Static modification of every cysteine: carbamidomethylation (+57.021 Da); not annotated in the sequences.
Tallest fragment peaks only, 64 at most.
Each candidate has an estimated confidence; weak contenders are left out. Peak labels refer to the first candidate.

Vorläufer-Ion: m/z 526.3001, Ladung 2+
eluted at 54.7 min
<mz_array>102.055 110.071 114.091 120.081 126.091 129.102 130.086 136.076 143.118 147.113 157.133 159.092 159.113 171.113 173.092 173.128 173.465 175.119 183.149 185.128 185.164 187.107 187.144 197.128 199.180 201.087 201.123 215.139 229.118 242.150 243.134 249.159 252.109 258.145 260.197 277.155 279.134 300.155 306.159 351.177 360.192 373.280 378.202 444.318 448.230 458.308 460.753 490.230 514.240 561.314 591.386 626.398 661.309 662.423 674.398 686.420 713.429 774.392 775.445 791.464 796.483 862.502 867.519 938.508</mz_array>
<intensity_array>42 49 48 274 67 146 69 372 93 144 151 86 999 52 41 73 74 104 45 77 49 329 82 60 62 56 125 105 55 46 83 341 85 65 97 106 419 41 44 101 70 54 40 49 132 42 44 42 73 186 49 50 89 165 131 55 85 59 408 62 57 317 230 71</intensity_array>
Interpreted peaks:
  175.119 y1 +R
  448.230 y3 +WS
  561.314 y4 +I
  674.398 y5 +L
  775.445 y6 +T
  938.508 y7 +Y
  277.155 b2 +LY
  378.202 b3 +T
  460.753 y7-H2O²⁺
  360.192 b3-H2O
  249.159 a2
  136.076 Y immonium
  159.092 W immonium
Putative peptide: LYTLIWSR 0.99
Mods: none | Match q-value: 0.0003 | Stretches of unproven order: W6-S7
Apparently also in the isolation window: SVAEAFAILK, charge 2, m/z 524.81; its peaks: y1 147.113, b2 187.107, b3 258.145, y2 260.197, y3 373.280, y4 444.318, y5 591.386, y6 662.423, y7 791.464, y8 862.502

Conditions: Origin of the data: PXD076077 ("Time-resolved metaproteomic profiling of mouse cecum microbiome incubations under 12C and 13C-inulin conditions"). Protein cleavage by trypsin. Spectra were acquired by HCD fragmentation; the instrument was Orbitrap Fusion.